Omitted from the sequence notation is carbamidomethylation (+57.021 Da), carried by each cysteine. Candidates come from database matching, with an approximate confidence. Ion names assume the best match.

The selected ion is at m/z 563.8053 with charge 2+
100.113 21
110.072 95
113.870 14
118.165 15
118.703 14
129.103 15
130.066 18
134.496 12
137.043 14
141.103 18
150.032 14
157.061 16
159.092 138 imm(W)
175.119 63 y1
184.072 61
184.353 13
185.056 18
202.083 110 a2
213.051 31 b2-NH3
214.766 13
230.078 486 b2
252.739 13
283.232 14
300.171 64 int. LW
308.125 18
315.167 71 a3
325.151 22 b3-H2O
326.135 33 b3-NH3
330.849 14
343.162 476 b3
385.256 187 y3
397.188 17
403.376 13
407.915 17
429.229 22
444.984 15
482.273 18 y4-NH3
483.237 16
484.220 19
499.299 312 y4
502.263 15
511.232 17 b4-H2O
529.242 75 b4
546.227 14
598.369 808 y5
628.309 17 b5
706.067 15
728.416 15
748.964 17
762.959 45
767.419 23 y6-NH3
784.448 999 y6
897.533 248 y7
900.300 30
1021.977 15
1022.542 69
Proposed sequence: NDLWVNPLR
Certainty: secure, 99%
Lower-ranked matches: none
PTMs: none; Molecular formula: C51H79N15O14; Theoretical neutral mass: 1125.5931 Da; Mass error: +2.6 ppm; Matched intensity: 84%; Protein's organism: Homo sapiens; Precursor neutral mass: 1125.596 Da

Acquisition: The sample was taken from Homo sapiens. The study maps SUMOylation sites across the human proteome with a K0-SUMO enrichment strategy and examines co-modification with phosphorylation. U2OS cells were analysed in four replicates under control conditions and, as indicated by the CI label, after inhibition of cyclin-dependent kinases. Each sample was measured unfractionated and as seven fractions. Sample details: strain: U2OS; material: cells; extract: SUMO-modified peptides enriched; method: Q Exactive HF, fractionated; fraction: fraction 4. Cleaved with trypsin. Precursors were fragmented using HCD.